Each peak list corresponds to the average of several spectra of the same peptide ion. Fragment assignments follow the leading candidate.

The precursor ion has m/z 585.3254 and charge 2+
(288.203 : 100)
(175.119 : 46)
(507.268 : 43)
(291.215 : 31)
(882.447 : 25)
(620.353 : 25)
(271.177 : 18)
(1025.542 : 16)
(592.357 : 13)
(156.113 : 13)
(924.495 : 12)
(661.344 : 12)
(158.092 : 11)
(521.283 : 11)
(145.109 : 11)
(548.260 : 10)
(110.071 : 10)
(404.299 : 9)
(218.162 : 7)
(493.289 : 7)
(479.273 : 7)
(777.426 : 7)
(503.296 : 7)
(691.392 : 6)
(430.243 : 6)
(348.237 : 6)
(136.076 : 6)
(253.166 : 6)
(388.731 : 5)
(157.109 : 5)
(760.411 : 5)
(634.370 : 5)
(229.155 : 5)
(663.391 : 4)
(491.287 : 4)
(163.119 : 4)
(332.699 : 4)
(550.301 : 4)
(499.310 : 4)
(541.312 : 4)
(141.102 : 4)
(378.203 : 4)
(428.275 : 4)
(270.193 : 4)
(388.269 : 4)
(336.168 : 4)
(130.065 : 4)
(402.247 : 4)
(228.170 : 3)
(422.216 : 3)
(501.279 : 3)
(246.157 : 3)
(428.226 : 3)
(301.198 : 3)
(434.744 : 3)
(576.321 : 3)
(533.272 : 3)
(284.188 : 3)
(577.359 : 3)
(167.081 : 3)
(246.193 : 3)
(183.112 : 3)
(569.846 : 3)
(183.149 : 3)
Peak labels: 175.12 y1 +R; 288.20 y2 +I; 550.30 y4 +FD; 777.43 y6 +NI; 924.50 y7 +F; 246.16 b1 +(+144.10)-T; 507.27 b3 +FN; 620.35 b4 +I; 882.45 b6 +FD; 157.11 y1-H2O; 158.09 y1-NH3; 270.19 y2-H2O; 271.18 y2-NH3; 533.27 y4-NH3; 218.16 a1; 479.27 a3; 592.36 a4; 576.32 p-H2O(2+); 145.11 tag ion
Rank 1: (+144.10)-TFNIFDIR
Assignment confidence: firm, 99%
Molecular formula: C52[13C]3H84N13[15N]O14
Monoisotopic mass: 1168.6362 Da
Bonds covered: 6 of 7
Stretches of unproven order: F5-D6

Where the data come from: Sampled organism(s): Plasmodium falciparum. How were the ions fragmented? By HCD.